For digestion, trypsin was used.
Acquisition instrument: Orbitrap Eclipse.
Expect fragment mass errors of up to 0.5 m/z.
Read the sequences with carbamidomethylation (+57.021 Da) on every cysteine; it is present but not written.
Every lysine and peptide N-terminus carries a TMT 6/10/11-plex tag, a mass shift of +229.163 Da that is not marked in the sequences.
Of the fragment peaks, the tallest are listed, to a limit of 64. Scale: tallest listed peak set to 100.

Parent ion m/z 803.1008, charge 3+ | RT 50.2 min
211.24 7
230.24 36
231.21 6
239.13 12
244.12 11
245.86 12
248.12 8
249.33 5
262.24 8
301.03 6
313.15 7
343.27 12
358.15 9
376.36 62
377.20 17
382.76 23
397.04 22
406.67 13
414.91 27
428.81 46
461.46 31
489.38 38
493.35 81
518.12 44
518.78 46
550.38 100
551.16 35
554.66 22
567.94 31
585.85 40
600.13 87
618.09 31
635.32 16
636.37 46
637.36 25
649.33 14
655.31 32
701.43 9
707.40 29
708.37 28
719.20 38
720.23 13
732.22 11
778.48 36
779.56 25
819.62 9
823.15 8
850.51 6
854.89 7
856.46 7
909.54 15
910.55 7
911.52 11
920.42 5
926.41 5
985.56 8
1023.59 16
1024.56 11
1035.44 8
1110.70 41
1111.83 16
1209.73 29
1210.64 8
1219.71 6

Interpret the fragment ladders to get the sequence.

The precursor, m/z 803.1008 with charge state 3+, has neutral mass 2406.281 Da.

y ladder, starting at 19.018 for water plus a proton, read from the C-terminus:
y1 376.36: +357.34 = K(+229.16)
y2 489.38: +113.02 = L/I
y3 636.37: +146.99 = F
y4 707.40: +71.03 = A
y5 778.48: +71.08 = A
y6 909.54: +131.06 = M
y7 1023.59: +114.05 = N
y8 1110.70: +87.11 = S
y9 1209.73: +99.03 = V
Remainder from the last y ion to MH+: 1197.56 = a stretch of undetermined residues

Reading from the N-terminal end, the b series starts at a proton (1.007):
b? 358.15: +357.14 = maybe Q, or A + G, after taking off the terminal +229.16; order not shown
b? 719.20: +361.05 = a stretch of undetermined residues
b? 856.46: +137.26 = H
b? 985.56: +129.10 = E

Given the precursor mass, the b ion at 985.56 and the y ion at 1209.73 break bonds that are 213.01 apart: maybe G + R, or N + V; order not shown

These steps get as far as <357.14><361.05>HE<213.01>VSNMAAFLK, leaving the gaps open. L stands for leucine or isoleucine, which have the same mass.

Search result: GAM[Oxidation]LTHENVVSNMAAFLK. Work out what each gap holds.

Gap 357.14 -> [TMT6plex]-GA (357.222)
Gap 361.05 -> M[Oxidation]LT (361.167)
Gap 213.01 -> NV (213.111)
Its calculated mass is 2406.281 Da, and the precursor gives 2406.281.

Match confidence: 0.99
What each peak is: 376.36 -> y1 +K; 489.38 -> y2 +L; 636.37 -> y3 +F; 707.40 -> y4 +A; 778.48 -> y5 +A; 909.54 -> y6 +M; 1023.59 -> y7 +N; 1110.70 -> y8 +S; 1209.73 -> y9 +V; 655.31 -> y10++ +V; 635.32 -> y15+++; 358.15 -> b2 +GA; 719.20 -> b5 +M[Oxidation]LT; 856.46 -> b6 +H; 428.81 -> b6++; 985.56 -> b7 +E; 493.35 -> b7++; 550.38 -> b8++ +N; 600.13 -> b9++ +V; 649.33 -> b10++ +V; 701.43 -> b5-H2O; 377.20 -> y1 isotope; 637.36 -> y3 isotope; 720.23 -> b5 isotope; 910.55 -> y6 isotope; 1024.56 -> y7 isotope; 1111.83 -> y8 isotope; 1210.64 -> y9 isotope